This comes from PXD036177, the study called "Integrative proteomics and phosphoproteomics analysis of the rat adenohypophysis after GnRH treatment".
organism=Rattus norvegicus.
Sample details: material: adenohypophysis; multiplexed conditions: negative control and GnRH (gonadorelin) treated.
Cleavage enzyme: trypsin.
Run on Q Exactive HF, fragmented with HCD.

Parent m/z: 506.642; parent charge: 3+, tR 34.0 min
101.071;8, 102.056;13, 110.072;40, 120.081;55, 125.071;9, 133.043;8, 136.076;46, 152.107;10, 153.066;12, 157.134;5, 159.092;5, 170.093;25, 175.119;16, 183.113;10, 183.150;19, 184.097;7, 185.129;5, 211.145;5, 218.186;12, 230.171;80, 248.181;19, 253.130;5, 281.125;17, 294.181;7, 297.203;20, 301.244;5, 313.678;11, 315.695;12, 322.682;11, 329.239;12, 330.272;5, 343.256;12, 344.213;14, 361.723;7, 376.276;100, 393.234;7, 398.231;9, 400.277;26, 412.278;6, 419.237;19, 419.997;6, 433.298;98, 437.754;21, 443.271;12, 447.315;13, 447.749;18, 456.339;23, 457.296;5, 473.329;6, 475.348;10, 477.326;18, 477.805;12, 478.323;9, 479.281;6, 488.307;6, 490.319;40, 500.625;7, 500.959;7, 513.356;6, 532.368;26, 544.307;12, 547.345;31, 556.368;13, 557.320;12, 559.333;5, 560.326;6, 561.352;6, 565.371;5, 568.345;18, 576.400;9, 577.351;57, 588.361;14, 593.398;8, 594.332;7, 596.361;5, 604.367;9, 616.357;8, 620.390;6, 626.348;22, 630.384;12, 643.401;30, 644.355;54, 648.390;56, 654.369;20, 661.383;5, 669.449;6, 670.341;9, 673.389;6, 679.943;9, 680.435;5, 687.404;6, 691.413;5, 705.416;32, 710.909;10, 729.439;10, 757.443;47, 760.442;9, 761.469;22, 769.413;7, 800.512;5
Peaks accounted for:
mz,ion
376.28,y(1) +K[TMT6plex]
490.32,y(2) +N
577.35,y(3) +S
648.39,y(4) +A
761.47,y(5) +I
344.21,b(1) +[TMT6plex]-N
557.32,b(3) +VN
644.36,b(4) +S
757.44,b(5) +I
559.33,y(3)-H2O
560.33,y(3)-NH3
630.38,y(4)-H2O
315.70,y(4)-H2O++
626.35,b(4)-H2O
500.96,parent-NH3+++
230.17,whole tag
Candidates, best first:
1. [TMT6plex]-NVNSIIASNK[TMT6plex] | 0.99
PTMs: a TMT 6/10/11-plex tag on the N-terminus and a TMT 6/10/11-plex tag on K10 | Chemical formula: C60[13C]8H118N16[15N]2O20 | Monoisotopic mass: 1516.8979 Da | Backbone bonds with an ion: 8 of 9 | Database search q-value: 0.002 | Source protein: Calmodulin-lysine N-methyltransferase (Camkmt, B0K012) | Species: Rattus norvegicus | Neutral mass: 1516.904 Da